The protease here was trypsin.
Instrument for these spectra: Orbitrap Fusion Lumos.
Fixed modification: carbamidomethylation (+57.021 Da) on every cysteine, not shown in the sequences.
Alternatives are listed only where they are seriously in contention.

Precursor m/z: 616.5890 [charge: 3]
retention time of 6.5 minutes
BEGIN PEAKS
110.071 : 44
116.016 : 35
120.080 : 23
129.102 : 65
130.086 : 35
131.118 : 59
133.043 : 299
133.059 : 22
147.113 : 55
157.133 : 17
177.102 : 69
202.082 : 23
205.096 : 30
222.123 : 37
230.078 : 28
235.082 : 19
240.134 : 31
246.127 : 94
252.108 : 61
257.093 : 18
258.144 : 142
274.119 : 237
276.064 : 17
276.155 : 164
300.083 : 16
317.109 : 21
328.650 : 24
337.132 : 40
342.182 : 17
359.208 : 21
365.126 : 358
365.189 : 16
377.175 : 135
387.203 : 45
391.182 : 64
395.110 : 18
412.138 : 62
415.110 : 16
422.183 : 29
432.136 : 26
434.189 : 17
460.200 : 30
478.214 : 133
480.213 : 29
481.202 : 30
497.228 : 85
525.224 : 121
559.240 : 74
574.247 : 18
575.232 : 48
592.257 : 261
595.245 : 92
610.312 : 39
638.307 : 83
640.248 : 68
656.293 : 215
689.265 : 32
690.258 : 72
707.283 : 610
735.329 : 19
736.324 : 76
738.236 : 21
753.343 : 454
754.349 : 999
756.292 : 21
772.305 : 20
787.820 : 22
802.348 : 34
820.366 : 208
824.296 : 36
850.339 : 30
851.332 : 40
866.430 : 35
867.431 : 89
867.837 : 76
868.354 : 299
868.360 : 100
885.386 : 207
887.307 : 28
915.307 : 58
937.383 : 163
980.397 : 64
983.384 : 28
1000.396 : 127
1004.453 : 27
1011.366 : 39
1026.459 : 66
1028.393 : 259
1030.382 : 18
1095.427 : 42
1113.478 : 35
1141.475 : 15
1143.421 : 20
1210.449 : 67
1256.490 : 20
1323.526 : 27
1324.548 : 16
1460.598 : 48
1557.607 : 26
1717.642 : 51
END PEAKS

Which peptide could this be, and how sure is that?
LCNHLDDCLDNSDEK (high)

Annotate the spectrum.
147.11: y1, 276.16: y2, 391.18: y3, 478.21: y4, 592.26: y5, 707.28: y6, 820.37: y7, 980.40: y8, 1095.43: y9, 1210.45: y10, 1323.53: y11, 1460.60: y12, 787.82: y13^2, 867.84: y14^2, 274.12: b2, 525.22: b4, 638.31: b5, 377.18: b6^2, 868.36: b7, 1028.39: b8, 1141.48: b9, 1256.49: b10, 851.33: b14^2, 129.10: y1-18, 130.09: y1-17, 258.14: y2-18, 460.20: y4-18, 574.25: y5-18, 575.23: y5-17, 690.26: y6-17, 1557.61: y13-17, 1717.64: y14-17, 735.33: b6-18, 1011.37: b8-17, 246.13: a2, 497.23: a4, 610.31: a5, 1000.40: a8, 1113.48: a9, 202.08: int NS, 230.08: int DN, 252.11: int NH, 276.06: int DC, 317.11: int DNS, 412.14: int CNH, 432.14: int DNSD, 481.20: int HLDD, 110.07: immonium H, 133.04: immonium C(cam)

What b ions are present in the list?
b2, b4, b5, b6, b7, b8, b9, b10 and b14.

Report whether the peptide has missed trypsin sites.
It has none.